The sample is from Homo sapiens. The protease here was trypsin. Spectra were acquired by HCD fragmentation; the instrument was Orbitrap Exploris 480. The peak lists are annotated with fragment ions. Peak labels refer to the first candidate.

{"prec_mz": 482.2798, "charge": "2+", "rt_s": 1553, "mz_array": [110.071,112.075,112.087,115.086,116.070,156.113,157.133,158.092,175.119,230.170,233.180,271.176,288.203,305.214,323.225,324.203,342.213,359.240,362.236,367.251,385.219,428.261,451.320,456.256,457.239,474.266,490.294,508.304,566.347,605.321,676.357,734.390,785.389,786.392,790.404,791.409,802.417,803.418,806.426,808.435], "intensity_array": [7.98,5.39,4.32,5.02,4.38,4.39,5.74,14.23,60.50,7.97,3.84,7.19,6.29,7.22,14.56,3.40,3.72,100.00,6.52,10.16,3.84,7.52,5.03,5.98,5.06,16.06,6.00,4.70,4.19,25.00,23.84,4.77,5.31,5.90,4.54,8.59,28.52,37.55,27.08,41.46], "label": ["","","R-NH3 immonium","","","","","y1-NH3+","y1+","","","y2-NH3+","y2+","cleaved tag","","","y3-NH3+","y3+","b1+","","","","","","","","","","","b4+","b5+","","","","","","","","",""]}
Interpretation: [TMTpro]-GDGAALR [80%]
Observed mass: 962.545 Da